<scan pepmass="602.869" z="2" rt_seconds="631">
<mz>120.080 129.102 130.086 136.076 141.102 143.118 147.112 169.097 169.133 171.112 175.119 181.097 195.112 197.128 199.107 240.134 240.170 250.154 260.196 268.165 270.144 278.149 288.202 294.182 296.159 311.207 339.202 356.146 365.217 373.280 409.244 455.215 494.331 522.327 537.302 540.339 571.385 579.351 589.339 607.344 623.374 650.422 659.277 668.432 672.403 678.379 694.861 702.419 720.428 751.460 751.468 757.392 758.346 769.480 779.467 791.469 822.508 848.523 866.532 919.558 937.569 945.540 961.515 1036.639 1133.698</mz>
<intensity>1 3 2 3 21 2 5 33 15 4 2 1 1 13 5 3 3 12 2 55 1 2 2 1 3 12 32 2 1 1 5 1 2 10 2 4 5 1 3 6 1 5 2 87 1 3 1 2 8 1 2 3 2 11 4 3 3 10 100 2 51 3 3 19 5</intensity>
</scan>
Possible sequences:
- APVAPTPPTLIK (confidence 99%)
Modified residues: none | Elemental formula: C57H97N13O15 | Calculated mass: 1203.7227 Da | Share of listed intensity explained: 90% | Residues whose order the peaks leave open: P8-T9
Fragment ions: y8 866.532, y6 668.432, b3 268.165, y9 937.569, b2 169.097, b4 339.202, a2 141.102, y10 1036.639, internal PV-CO 169.133, internal PV 197.128, b3-H2O 250.154, a4 311.207, y7 769.480, y8-H2O 848.523, internal PPTLI 522.327, internal PTPPTL 607.344, internal PPTL 409.244, y6-H2O 650.422, y1 147.112, y11 1133.698, internal PT 199.107, y5 571.385, internal VA 171.112, y1-H2O 129.102, b10 945.540, internal PTP 296.159, a3 240.170, y7-H2O 751.468, y1-NH3 130.086, internal PTP-H2O 278.149, y2 260.196, b6 537.302, internal VA-CO 143.118, y9-H2O 919.558, internal PVAP 365.217, internal PP 195.112, y3 373.280, internal PT-H2O 181.097, internal APT 270.144

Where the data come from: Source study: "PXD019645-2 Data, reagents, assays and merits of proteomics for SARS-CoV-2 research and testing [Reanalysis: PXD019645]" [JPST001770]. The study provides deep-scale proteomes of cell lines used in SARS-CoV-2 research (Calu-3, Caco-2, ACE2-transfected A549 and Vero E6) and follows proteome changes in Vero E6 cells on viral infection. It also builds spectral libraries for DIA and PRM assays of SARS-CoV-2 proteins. The protease used was trypsin. The instrument in this experiment was Orbitrap Fusion Lumos.